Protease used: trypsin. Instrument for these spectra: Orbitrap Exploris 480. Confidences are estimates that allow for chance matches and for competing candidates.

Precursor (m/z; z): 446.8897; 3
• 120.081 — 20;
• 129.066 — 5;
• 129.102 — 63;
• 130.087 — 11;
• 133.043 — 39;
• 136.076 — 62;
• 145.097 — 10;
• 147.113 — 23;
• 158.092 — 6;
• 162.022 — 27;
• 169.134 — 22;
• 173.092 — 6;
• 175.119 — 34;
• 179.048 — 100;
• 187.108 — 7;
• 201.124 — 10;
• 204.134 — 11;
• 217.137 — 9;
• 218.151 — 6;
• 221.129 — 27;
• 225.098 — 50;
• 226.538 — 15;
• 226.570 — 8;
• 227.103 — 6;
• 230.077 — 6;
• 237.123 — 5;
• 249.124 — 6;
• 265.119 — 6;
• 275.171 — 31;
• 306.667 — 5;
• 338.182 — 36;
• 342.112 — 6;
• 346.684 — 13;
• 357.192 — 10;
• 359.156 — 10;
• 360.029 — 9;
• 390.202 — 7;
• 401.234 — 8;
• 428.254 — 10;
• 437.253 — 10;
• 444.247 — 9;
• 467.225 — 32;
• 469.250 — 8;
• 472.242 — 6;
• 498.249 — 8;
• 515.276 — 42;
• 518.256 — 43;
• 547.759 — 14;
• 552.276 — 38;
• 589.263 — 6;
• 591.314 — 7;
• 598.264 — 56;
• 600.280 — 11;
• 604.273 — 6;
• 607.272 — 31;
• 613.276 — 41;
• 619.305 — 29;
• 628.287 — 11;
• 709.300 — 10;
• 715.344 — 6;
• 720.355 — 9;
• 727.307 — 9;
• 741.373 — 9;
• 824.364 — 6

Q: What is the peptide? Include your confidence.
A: TFKDDITAGDGAK
ID confidence: 99%
Next best: nothing close

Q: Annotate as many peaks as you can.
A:
129.102 → y1-H2O
518.256 → y6
275.171 → y3
607.272 → b5
619.305 → y7
221.129 → a2
147.113 → y1
120.081 → immonium F
130.087 → y1-NH3
201.124 → y2-NH3
359.156 → internal KDD
720.355 → b6
390.202 → y4
218.151 → y2
249.124 → b2
472.242 → internal KDDI
589.263 → b5-H2O
230.077 → internal GDG

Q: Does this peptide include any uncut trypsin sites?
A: 1, on the C-terminal side of K3.

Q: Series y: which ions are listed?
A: y1, y2, y3, y4, y6 and y7.